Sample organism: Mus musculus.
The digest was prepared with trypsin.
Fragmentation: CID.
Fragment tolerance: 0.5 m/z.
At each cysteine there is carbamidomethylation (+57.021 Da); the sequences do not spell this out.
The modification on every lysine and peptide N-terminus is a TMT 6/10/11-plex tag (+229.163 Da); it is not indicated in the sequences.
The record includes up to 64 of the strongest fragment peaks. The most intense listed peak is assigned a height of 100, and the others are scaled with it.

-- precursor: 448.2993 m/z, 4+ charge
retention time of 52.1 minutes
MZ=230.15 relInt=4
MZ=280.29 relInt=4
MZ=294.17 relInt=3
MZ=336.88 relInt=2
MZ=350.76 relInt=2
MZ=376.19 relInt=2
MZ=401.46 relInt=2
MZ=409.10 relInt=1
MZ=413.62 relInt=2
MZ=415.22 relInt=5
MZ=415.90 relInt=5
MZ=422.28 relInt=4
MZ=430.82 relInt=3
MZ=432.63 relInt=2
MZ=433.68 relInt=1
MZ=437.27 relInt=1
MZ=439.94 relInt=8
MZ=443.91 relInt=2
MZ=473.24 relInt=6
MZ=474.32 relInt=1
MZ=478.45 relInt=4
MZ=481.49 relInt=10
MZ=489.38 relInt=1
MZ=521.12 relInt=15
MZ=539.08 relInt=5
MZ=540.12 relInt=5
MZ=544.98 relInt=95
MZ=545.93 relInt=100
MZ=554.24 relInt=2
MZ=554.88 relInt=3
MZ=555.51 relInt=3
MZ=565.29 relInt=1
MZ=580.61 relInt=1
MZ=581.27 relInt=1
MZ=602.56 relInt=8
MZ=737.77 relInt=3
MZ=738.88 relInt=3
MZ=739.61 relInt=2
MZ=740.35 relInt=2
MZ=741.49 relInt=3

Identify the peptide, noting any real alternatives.
KLEMKPK (prob. 0.99)

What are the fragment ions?
| m/z | ion |
|---|---|
| 473.24 | y2 |
| 481.49 | y4++ |
| 545.93 | y5++ |
| 602.56 | y6++ |
| 294.17 | b1++ |
| 439.94 | b5+++ |
| 474.32 | y2 M+1 |

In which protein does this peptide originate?
C-X-C motif chemokine 14 (Cxcl14, Q9WUQ5), residues 41 to 47.